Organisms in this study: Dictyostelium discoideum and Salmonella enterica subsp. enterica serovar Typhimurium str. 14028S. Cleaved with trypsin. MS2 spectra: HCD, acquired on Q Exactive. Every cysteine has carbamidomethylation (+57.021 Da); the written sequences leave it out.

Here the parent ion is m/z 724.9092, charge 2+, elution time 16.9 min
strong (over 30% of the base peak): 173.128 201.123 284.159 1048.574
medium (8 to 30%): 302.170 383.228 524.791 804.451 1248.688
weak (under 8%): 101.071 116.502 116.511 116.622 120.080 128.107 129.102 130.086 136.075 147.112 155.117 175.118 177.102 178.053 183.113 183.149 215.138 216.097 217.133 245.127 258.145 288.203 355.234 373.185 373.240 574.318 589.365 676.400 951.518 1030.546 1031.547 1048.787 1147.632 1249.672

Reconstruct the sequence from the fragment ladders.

The precursor ion at m/z 724.9092 carries charge 2+, so its neutral mass is 1447.804 Da.

From a start of water plus a proton (19.018), the y ions read from the C-terminal end:
y1 175.118: +156.100 = R
y2 288.203: +113.085 = L/I
y 589.365: +301.162 = a gap, left open
y 676.400: +87.035 = S
y 804.451: +128.051 = Q
y 951.518: +147.067 = F
y 1048.574: +97.056 = P
y 1147.632: +99.058 = V
y 1248.688: +101.056 = T
Last y ion to MH+: 200.12 = a gap consistent with L/I + S, or T + V

In the b series, reading runs from the N-terminus and begins at a proton (1.007):
b2 201.123: +200.116 = a gap consistent with L/I + S, or T + V
b3 302.170: +101.047 = T

Putting the steps together: [200.116 Da]TVPFQS[301.162 Da]LR. This is not a full sequence. Mass does not tell L from I, so L stands for either.

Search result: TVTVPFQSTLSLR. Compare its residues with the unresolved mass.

Gap 200.116 -> TV (200.116)
Gap 301.162 -> TLS (301.164)
Total: 1447.803 Da calculated, 1447.804 Da from the precursor.

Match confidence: 99%
Peaks accounted for: {"175.118": "y1+", "288.203": "y2+", "589.365": "y5+", "676.400": "y6+", "804.451": "y7+", "951.518": "y8+", "1048.574": "y9+", "524.791": "y9++", "1147.632": "y10+", "574.318": "y10++", "1248.688": "y11+", "201.123": "b2+", "302.170": "b3+", "1031.547": "y9-NH3+", "183.113": "b2-H2O+", "284.159": "b3-H2O+", "383.228": "b4-H2O+", "173.128": "a2+", "215.138": "TL internal", "216.097": "QS internal", "217.133": "PF-CO internal", "245.127": "PF internal", "373.185": "PFQ internal", "101.071": "Imm-Q", "120.080": "Imm-F"}